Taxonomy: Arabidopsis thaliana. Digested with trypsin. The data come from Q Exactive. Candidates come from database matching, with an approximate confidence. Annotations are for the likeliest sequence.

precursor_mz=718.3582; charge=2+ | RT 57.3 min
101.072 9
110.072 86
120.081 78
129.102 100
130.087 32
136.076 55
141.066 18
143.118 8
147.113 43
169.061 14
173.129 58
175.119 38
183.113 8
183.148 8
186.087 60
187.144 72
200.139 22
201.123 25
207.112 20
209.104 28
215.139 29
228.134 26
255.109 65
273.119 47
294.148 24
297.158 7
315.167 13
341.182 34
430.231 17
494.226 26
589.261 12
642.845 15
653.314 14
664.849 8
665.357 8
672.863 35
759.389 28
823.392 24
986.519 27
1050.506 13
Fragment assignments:
147.11  y1
294.15  y2
494.23  y4
823.39  y7
1050.51  y9
186.09  b2
273.12  b3
129.10  y1-H2O
130.09  y1-NH3
430.23  y4-CH4SO
759.39  y7-CH4SO
986.52  y9-CH4SO
169.06  b2-NH3
255.11  b3-H2O
297.16  int. NSI-H2O
315.17  int. NSI
Candidates, best first:
1. ANSINLSEIAEM[+15.9949]K: 99%
Bonds covered: 7 of 12
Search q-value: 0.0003
Order not shown by the fragments: A1-N2, N5-L6, S7-I9, A10-E11